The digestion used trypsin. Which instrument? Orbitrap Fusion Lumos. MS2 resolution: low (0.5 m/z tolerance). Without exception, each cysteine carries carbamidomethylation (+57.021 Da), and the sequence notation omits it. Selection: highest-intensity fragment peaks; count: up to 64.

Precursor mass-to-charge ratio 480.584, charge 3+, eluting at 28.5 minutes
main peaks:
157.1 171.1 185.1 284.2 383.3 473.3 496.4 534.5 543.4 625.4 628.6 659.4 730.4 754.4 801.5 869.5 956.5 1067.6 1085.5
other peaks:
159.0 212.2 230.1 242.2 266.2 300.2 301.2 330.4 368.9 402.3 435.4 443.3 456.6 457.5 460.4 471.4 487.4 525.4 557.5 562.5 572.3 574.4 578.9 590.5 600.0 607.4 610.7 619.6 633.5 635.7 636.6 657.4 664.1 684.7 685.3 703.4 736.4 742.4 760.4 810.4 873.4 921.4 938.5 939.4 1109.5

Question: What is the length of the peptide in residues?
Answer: The peptide has 13 residues.

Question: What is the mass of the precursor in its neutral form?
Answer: With 1.00728 as the proton mass, (m/z − 1.00728) × 3 = 1438.730 Da.

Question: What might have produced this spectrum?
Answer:
- ALGLESDEEIVHK (confidence 0.99)

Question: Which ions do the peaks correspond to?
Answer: a2 157.1, b2 185.1, b3 242.2, y2-H2O 266.2, y2 284.2, y3 383.3, y7^2 435.4, y4 496.4, y9-H2O^2 534.5, y9^2 543.4, b11^2 578.9, y10^2 600.0, y5-H2O 607.4, y11-H2O^2 619.6, y5 625.4, y11^2 628.6, y6-H2O 736.4, y6 754.4, y7 869.5, y8-H2O 938.5, y8 956.5, y9-H2O 1067.6, y9 1085.5

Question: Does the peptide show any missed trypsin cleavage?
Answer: None were missed.

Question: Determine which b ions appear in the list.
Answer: b2, b3 and b11.

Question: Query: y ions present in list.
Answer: y2, y3, y4, y5, y6, y7, y8, y9, y10 and y11.

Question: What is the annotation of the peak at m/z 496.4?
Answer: The m/z 496.4 peak is y4, meaning the last 4 residues (IVHK), charge 1+.